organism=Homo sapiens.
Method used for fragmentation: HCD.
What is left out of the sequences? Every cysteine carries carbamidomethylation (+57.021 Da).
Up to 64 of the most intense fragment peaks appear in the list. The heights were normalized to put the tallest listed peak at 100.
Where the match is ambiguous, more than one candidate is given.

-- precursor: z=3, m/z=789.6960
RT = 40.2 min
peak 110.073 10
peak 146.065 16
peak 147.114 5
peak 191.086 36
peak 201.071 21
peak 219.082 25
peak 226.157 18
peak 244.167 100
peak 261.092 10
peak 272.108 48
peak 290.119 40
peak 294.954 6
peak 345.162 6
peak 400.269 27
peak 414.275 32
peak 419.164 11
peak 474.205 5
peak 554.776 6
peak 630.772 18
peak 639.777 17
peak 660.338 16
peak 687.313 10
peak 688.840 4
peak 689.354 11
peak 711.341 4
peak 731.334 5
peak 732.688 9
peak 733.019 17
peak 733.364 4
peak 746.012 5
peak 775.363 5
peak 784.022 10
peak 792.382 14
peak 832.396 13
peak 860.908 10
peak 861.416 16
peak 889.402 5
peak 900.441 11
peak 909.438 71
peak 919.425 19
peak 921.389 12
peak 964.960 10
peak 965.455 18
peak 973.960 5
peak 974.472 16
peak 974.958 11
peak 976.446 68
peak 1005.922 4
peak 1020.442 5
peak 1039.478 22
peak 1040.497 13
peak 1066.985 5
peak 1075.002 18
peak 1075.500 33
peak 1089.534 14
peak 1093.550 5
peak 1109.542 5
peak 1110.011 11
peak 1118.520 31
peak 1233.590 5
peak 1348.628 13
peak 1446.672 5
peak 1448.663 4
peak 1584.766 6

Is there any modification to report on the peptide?
No, none.

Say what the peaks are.
y1 +K 147.114, y2 +P 244.167, y4 +GL 414.275, y6 +MD 660.338, y7 +D 775.363, y8 +G 832.396, y9 +S 919.425, y10 +G 976.446, y11 +L 1089.534, y13 +GS 1233.590, y16(2+) +HVN 792.382, y17(2+) +H 860.908, y18(2+) +P 909.438, y19(2+) +E 973.960, y20(2+) +M 1039.478, y21(2+) +A 1075.002, y22(2+) +S 1118.520, y22(3+) 746.012, b2 +MS 219.082, b3 +A 290.119, b8 921.389, b9 +V 1020.442, b12(2+) +NGS 639.777, b14 +LG 1448.663, b20(2+) 1005.922, y2-H2O 226.157, y18-H2O(2+) 900.441, y19-H2O(2+) 964.960, y19-NH3(2+) 965.455, y22-NH3(2+) 1110.011, b2-H2O 201.071, b3-H2O 272.108, b12-H2O(2+) 630.772, b13-H2O(2+) 687.313, a2 191.086, parent-NH3(3+) 784.022, int. ME 261.092, int. SAME 419.164, imm(H) 110.073, y17(2+) iso1 861.416, y21(2+) iso1 1075.500

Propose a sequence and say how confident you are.
MSAMEPHHVNGSLGSGDMDGLPK
Reliability: high